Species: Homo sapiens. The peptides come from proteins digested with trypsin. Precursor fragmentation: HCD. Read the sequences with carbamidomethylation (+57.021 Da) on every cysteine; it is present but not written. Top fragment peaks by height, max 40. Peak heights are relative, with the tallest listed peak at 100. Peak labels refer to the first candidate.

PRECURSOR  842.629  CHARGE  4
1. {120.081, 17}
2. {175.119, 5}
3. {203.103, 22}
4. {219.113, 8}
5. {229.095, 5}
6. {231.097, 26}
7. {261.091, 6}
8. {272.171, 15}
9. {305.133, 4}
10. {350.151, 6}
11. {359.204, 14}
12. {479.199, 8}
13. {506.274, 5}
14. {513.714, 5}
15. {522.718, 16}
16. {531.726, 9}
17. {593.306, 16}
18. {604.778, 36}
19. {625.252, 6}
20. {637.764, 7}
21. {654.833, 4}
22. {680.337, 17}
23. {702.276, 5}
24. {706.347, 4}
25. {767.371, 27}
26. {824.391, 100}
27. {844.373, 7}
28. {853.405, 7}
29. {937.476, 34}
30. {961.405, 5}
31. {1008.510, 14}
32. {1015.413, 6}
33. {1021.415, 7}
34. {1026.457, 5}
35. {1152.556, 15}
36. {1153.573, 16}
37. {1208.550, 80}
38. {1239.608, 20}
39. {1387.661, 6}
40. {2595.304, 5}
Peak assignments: 824.39 y8, 937.48 y9, 767.37 y7, 231.10 b2, 203.10 a2, 1239.61 y13, 120.08 F immonium, 680.34 y6, 593.31 y5, 1152.56 y12, 272.17 y2, 359.20 y3, 1008.51 y10, 1021.42 b10, 175.12 y1, 506.27 y4, 702.28 b7-H2O, 229.10 int NN
Sequence: TEPMSSSETASTTADGSLNNFSGSAIGSSSFSPR
Match probability: 0.90
Modified residues: none
Share of listed intensity explained: 59%
Bonds covered: 14 of 33
Species: Homo sapiens
Measured neutral mass: 3366.487 Da